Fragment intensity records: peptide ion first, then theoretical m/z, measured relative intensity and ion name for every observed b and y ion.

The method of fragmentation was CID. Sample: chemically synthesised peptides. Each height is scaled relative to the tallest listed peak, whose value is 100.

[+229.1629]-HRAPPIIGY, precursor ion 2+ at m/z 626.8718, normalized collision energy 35
182.081 2 y1
239.103 6 y2
346.214 5 b4^2
352.187 4 y3
367.229 9 b1
394.740 25 b5^2
443.761 4 y8^2
451.282 90 b6^2
465.271 5 y4
507.824 100 b7^2
523.330 16 b2
536.335 98 b8^2
562.324 5 y5
594.367 31 b3
659.376 35 y6
691.420 3 b4
730.413 5 y7
886.515 27 y8
901.557 34 b6
1014.641 7 b7
1071.662 4 b8

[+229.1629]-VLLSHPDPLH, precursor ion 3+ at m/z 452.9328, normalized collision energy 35
156.077 34 y1
183.610 2 y3^2
269.161 2 y2
289.650 26 y5^2
329.239 2 b1
358.180 7 y6^2
366.214 49 y3
390.252 39 b5^2
401.696 3 y7^2
438.779 10 b6^2
442.323 6 b2
481.241 4 y4
496.292 93 b7^2
514.780 2 y9^2
544.819 20 b8^2
555.407 20 b3
578.293 97 y5
601.361 100 b9^2
642.439 56 b4
779.498 18 b5
991.577 1 b7

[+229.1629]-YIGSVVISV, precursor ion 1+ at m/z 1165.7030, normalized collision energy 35
393.234 6 b1
506.318 9 b2
563.339 6 b3
650.371 21 b4
749.440 47 b5
773.477 1 y8
848.508 97 b6
961.592 100 b7
1048.624 38 b8

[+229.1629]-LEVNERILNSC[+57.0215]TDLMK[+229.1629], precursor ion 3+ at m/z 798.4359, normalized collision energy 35
343.254 6 b1
376.276 19 y1
472.297 11 b2
485.780 6 b6^2
507.316 10 y2
542.272 2 y7^2
571.365 5 b3
598.864 3 b8^2
599.294 1 y8^2
620.400 45 y3
655.885 10 b9^2
685.408 11 b4
699.401 5 b10^2
712.378 3 y10^2
735.427 13 y4
779.416 43 b11^2
790.429 6 y11^2
814.451 8 b5
829.940 5 b12^2
836.475 9 y5
854.950 2 y12^2
887.454 100 b13^2
911.971 7 y13^2
943.996 15 b14^2
961.505 16 y14^2
970.552 2 b6
996.506 6 y6
1009.516 10 b15^2
1026.027 20 y15^2
1083.636 11 b7
1196.720 2 b8
1197.581 6 y8
1310.763 3 b9
1423.749 3 y10
1773.900 1 b13

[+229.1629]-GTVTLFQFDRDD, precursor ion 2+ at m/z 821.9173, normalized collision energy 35
287.192 3 b1
388.239 11 b2
405.173 25 y3
487.308 10 b3
520.200 2 y4
588.355 19 b4
628.301 1 y10^2
667.268 6 y5
697.885 20 b10^2
701.440 25 b5
755.399 100 b11^2
795.327 4 y6
848.508 17 b6
942.395 12 y7
976.567 19 b7
1055.479 8 y8
1123.635 5 b8
1156.527 14 y9
1238.662 33 b9
1255.595 8 y10
1356.643 4 y11

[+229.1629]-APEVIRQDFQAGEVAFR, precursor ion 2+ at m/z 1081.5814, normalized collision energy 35
393.224 2 y3
492.293 14 y4
527.303 10 b3
569.825 4 b8^2
621.336 2 y5
626.371 6 b4
643.359 1 b9^2
678.357 5 y6
707.388 5 b10^2
712.357 1 y12^2
739.455 6 b5
742.907 3 b11^2
749.394 7 y7
771.417 3 b12^2
818.434 15 y14^2
835.939 11 b13^2
877.453 6 y8
882.955 2 y15^2
885.473 8 b14^2
895.556 8 b6
920.991 23 b15^2
931.481 17 y16^2
994.526 15 b16^2
1023.615 10 b7
1024.521 100 y9
1138.642 90 b8
1139.548 37 y10
1267.607 9 y11
1285.710 3 b9
1413.769 5 b10
1423.708 1 y12
1484.806 4 b11
1536.792 2 y13
1541.827 3 b12
1635.860 2 y14
1670.870 18 b13
1769.938 3 b14
1840.975 3 b15
1988.044 10 b16

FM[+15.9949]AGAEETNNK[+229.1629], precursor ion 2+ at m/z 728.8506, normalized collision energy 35
295.111 22 b2
366.148 16 b3
376.276 38 y1
423.170 7 b4
482.251 2 y6^2
490.319 44 y2
494.207 29 b5
517.769 2 y7^2
546.280 7 y8^2
581.799 100 y9^2
604.362 62 y3
623.249 39 b6
655.316 13 y10^2
705.409 98 y4

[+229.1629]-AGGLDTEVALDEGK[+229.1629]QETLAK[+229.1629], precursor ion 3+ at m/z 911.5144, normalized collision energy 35
301.207 12 b1
331.226 3 y4^2
358.229 1 b2
376.276 36 y1
415.250 1 b3
447.313 19 y2
459.777 1 y6^2
528.334 10 b4
560.397 10 y3
638.405 14 y7^2
643.361 51 b5
661.445 28 y4
666.916 61 y8^2
731.438 100 y9^2
744.409 9 b6
788.951 17 y10^2
790.487 16 y5
845.493 23 y11^2
873.452 30 b7
881.012 54 y12^2
918.546 4 y6
930.546 20 y13^2
972.028 16 b15^2
972.520 32 b8
995.067 10 y14^2
1036.549 19 b16^2
1043.557 13 b9
1045.591 70 y15^2
1087.073 13 b17^2
1103.104 17 y16^2
1143.615 22 b18^2
1156.641 9 b10
1159.646 6 y17^2
1179.134 41 b19^2
1188.157 12 y18^2
1216.668 25 y19^2
1271.668 51 b11
1275.804 3 y7
1332.825 6 y8
1400.711 14 b12
1457.732 3 b13
1461.868 3 y9
1576.895 4 y10

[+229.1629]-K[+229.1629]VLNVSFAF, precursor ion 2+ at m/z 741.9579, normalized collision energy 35
457.315 17 b4^2
506.850 22 b5^2
550.366 47 b6^2
587.428 3 b1
623.900 47 b7^2
659.418 100 b8^2
686.497 3 b2
799.581 4 b3
913.624 4 b4
1012.692 6 b5
1099.724 5 b6

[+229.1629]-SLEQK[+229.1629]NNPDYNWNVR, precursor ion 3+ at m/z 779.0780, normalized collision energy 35
317.202 6 b1
344.680 1 y5^2
388.230 2 y3
430.286 5 b2
522.826 12 b5^2
532.251 2 y8^2
559.329 19 b3
574.310 6 y4
579.848 29 b6^2
636.869 87 b7^2
685.396 12 b8^2
687.387 6 b4
688.353 10 y5
742.909 100 b9^2
824.441 18 b10^2
851.416 95 y6
881.462 33 b11^2
888.953 23 y12^2
953.474 8 y13^2
966.443 10 y7
974.502 9 b12^2
1010.016 11 y14^2
1031.523 24 b13^2
1044.645 6 b5
1063.496 41 y8
1081.058 26 b14^2
1158.688 2 b6
1177.538 7 y9
1272.731 3 b7
1291.581 6 y10

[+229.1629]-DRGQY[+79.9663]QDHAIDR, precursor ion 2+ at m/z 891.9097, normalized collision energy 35
345.197 10 b1
403.230 3 y3
474.267 4 y4
501.298 5 b2
558.320 2 b3
611.326 100 y5
613.253 2 y9^2
655.280 5 b8^2
686.378 4 b4
690.798 8 b9^2
719.815 28 y11^2
726.353 4 y6
747.340 7 b10^2
804.854 7 b11^2
854.411 7 y7
1057.467 4 b6
1097.441 1 y8
1172.494 79 b7
1282.521 7 y10
1309.552 3 b8
1438.622 11 y11
1493.674 3 b10
1608.701 28 b11

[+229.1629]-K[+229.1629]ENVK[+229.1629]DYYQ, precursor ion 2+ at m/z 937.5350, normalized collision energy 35
587.428 7 b1
588.230 2 y4
643.924 6 b5^2
701.437 100 b6^2
716.471 5 b2
782.969 20 b7^2
830.514 5 b3
864.500 42 b8^2
945.488 2 y5
1044.556 2 y6
1158.599 5 y7
1287.642 3 y8

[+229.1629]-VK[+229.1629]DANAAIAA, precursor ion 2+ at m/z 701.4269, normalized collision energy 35
493.805 2 b5^2
529.324 16 b6^2
530.293 4 y6
564.843 84 b7^2
621.385 100 b8^2
656.903 66 b9^2
801.523 4 b3
1128.678 2 b7